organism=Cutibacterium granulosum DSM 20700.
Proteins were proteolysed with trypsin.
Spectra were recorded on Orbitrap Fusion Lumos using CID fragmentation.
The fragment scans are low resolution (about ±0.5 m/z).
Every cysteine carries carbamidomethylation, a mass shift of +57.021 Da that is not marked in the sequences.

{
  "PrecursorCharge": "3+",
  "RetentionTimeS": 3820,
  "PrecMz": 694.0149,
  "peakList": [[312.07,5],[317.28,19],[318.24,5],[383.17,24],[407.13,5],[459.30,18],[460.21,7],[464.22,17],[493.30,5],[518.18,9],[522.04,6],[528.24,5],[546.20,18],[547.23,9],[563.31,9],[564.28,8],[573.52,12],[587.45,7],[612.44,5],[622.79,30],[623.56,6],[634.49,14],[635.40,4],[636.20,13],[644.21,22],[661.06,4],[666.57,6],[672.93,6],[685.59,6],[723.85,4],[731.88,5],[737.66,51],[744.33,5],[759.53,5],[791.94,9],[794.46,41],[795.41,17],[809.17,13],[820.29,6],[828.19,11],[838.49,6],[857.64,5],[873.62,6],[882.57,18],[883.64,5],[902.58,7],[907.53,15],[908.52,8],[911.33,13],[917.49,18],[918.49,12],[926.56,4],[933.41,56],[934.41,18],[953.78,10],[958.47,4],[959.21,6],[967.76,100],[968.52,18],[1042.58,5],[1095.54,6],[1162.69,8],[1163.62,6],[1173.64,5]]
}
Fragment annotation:
317.28: y(3)
464.22: y(4)
493.30: b(9)^2
522.04: b(10)^2
528.24: b(4)
563.31: y(5)
612.44: y(12)^2
634.49: y(6)
635.40: y(6) M+1
644.21: b(12)^2
723.85: b(13)^2
744.33: b(6)
759.53: b(14)^2
794.46: y(7)
795.41: y(7) M+1
809.17: b(15)^2
882.57: b(16)^2
907.53: y(8)
908.52: y(8) M+1
911.33: b(17)^2
958.47: b(18)-H2O^2
967.76: b(18)^2
1042.58: b(10)
1095.54: y(10)
1173.64: b(11)
Peptide call: REEISEIGAGMICAVM[Oxidation]GLK
Estimated confidence: secure, 99%
Modified residues: oxidation on M16 | Formula: C86H150N24O29S3 | Monoisotopic mass: 2079.0163 Da | Precursor error: +3.2 ppm | Cleavages seen: 13 of 18 | From protein: Elongation factor G (fusA, A0A9X5LUN3) | Residues whose order the peaks leave open: R1-I4, S5-E6, G8-A9